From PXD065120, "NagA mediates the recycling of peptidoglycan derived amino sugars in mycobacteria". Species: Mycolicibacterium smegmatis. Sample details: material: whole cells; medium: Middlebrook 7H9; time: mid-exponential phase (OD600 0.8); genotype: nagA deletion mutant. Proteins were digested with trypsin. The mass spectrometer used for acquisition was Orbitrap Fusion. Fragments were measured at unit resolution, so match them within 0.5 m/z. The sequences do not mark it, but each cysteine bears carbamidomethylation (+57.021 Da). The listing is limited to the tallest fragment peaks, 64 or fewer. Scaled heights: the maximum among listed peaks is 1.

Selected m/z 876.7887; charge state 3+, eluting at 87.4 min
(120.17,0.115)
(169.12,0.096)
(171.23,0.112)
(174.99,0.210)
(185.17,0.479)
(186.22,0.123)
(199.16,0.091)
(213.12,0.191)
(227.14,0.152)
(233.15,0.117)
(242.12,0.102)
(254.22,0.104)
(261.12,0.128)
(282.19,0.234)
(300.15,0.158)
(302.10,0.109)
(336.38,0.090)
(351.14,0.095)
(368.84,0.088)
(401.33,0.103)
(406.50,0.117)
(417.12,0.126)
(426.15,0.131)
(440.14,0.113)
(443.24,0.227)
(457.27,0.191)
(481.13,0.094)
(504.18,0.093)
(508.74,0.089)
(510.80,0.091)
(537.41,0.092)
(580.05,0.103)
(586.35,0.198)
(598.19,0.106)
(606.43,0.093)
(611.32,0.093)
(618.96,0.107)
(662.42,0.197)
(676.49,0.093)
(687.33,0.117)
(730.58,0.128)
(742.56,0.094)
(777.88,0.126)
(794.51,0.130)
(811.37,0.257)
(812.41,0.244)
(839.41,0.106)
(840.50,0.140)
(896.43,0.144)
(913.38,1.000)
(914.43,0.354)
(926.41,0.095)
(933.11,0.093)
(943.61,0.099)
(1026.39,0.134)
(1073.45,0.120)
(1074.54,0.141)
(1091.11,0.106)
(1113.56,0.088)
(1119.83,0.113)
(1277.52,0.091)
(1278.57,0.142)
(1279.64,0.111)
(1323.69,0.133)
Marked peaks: b2 171.23, y1 174.99, b4-H2O 417.12, y8++ 457.27, b5-H2O 504.18, y5 586.35, y6 687.33, y14++ 742.56, y15++ 777.88, y8-NH3 896.43, y8 913.38, y8 13C 914.43, y18++ 926.41, y9 1026.39, b11 1074.54, y10 1113.56
Assignment: GLTYSPTGALLAAPTTSLPETPQGER
Conf.: 90%
Competing matches: none
Modifications: none | Monoisotopic mass: 2627.3443 Da | Error: +0.0 ppm | Matched intensity: 34% | Backbone bonds with an ion: 10 of 25 | From protein: Trehalase (MSMEG_4535, A0R0W9) | Protein positions: 292-317 | Taxon: Mycolicibacterium smegmatis | Neutral mass: 2627.344 Da | Order not shown by the fragments: G1-L2, T3-G8, A9-L11, A13-T16, P19-E20, P22-E25